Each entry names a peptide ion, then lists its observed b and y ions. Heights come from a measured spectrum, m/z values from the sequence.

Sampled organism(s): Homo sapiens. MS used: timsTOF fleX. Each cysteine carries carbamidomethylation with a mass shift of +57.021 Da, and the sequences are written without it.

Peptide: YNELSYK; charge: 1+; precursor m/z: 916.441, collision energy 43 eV
Masse 278.114 Int. 100 = b2
Masse 310.176 Int. 85 = y2
Masse 397.208 Int. 62 = y3
Masse 407.156 Int. 93 = b3
Masse 510.292 Int. 81 = y4
Masse 520.240 Int. 81 = b4
Masse 607.272 Int. 51 = b5
Masse 770.336 Int. 57 = b6

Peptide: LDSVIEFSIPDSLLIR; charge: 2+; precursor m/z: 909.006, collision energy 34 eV
Masse 401.287 Int. 85 = y3
Masse 415.219 Int. 84 = b4
Masse 528.303 Int. 36 = b5
Masse 657.345 Int. 87 = b6
Masse 716.430 Int. 57 = y6
Masse 804.414 Int. 37 = b7
Masse 813.483 Int. 87 = y7
Masse 891.446 Int. 100 = b8
Masse 926.567 Int. 31 = y8
Masse 1004.530 Int. 46 = b9
Masse 1013.599 Int. 9 = y9
Masse 1160.667 Int. 10 = y10
Masse 1289.710 Int. 29 = y11

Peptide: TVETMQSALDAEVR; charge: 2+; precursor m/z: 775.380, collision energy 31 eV
Masse 562.254 Int. 66 = b5
Masse 589.294 Int. 100 = y5
Masse 690.313 Int. 92 = b6
Masse 773.415 Int. 57 = y7
Masse 777.345 Int. 64 = b7
Masse 860.447 Int. 49 = y8
Masse 988.506 Int. 57 = y9
Masse 1119.546 Int. 43 = y10
Masse 1220.594 Int. 26 = y11

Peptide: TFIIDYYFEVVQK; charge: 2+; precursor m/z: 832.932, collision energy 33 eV
Masse 249.123 Int. 100 = b2
Masse 362.207 Int. 63 = b3
Masse 374.240 Int. 76 = y3
Masse 473.308 Int. 90 = y4
Masse 475.292 Int. 83 = b4
Masse 602.351 Int. 47 = y5
Masse 749.419 Int. 77 = y6
Masse 912.483 Int. 91 = y7
Masse 916.445 Int. 69 = b7
Masse 1075.546 Int. 34 = y8
Masse 1190.573 Int. 59 = y9
Masse 1291.625 Int. 49 = b10
Masse 1303.657 Int. 89 = y10
Masse 1416.741 Int. 37 = y11
Masse 1518.751 Int. 34 = b12

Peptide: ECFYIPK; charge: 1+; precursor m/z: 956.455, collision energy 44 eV
Masse 290.081 Int. 90 = b2
Masse 357.250 Int. 70 = y3
Masse 437.149 Int. 100 = b3
Masse 520.313 Int. 77 = y4
Masse 600.212 Int. 95 = b4
Masse 713.296 Int. 86 = b5

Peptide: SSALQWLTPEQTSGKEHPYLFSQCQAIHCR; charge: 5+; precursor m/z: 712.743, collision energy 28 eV
Masse 246.108 Int. 32 = b3
Masse 359.193 Int. 84 = b4
Masse 472.209 Int. 51 = y3
Masse 487.251 Int. 50 = b5
Masse 585.293 Int. 44 = y4
Masse 653.793 Int. 57 = y10++
Masse 656.330 Int. 45 = y5
Masse 673.330 Int. 20 = b6
Masse 710.335 Int. 78 = y11++
Masse 784.388 Int. 54 = y6
Masse 786.414 Int. 100 = b7
Masse 887.462 Int. 34 = b8
Masse 944.419 Int. 21 = y7
Masse 1037.491 Int. 59 = y16++
Masse 1109.518 Int. 55 = y18++
Masse 1160.042 Int. 61 = y19++

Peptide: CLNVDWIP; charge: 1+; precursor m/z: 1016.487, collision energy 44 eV
Masse 388.165 Int. 52 = b3
Masse 487.233 Int. 50 = b4
Masse 530.261 Int. 15 = y4
Masse 602.260 Int. 47 = b5
Masse 788.340 Int. 89 = b6
Masse 901.424 Int. 100 = b7

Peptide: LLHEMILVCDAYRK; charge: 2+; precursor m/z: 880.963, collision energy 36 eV
Masse 364.234 Int. 54 = b3
Masse 466.277 Int. 86 = y3
Masse 493.277 Int. 69 = b4
Masse 537.314 Int. 65 = y4
Masse 624.317 Int. 69 = b5
Masse 652.341 Int. 44 = y5
Masse 737.401 Int. 48 = b6
Masse 812.372 Int. 58 = y6
Masse 850.486 Int. 100 = b7
Masse 911.440 Int. 24 = y7
Masse 949.554 Int. 40 = b8
Masse 1024.524 Int. 41 = y8
Masse 1109.585 Int. 58 = b9
Masse 1137.609 Int. 36 = y9
Masse 1268.649 Int. 23 = y10

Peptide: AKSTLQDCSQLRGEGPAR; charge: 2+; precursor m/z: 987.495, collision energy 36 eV
Masse 343.209 Int. 100 = y3
Masse 742.395 Int. 10 = y7
Masse 744.389 Int. 16 = b7
Masse 855.480 Int. 22 = y8
Masse 904.419 Int. 10 = b8
Masse 983.538 Int. 12 = y9
Masse 991.451 Int. 26 = b9
Masse 1070.570 Int. 7 = y10
Masse 1119.510 Int. 8 = b10
Masse 1232.594 Int. 7 = b11
Masse 1631.781 Int. 13 = b15

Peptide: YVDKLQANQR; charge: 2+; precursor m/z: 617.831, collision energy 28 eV
Masse 303.178 Int. 40 = y2
Masse 378.166 Int. 100 = b3
Masse 488.258 Int. 81 = y4
Masse 616.316 Int. 86 = y5
Masse 619.345 Int. 87 = b5
Masse 729.400 Int. 65 = y6
Masse 747.404 Int. 72 = b6
Masse 857.495 Int. 73 = y7
Masse 972.522 Int. 20 = y8

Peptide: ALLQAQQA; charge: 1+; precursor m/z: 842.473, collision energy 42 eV
Masse 346.172 Int. 33 = y3
Masse 417.209 Int. 56 = y4
Masse 426.271 Int. 89 = b4
Masse 497.308 Int. 58 = b5
Masse 545.268 Int. 17 = y5
Masse 625.367 Int. 50 = b6
Masse 658.352 Int. 45 = y6
Masse 753.425 Int. 100 = b7
Masse 771.436 Int. 73 = y7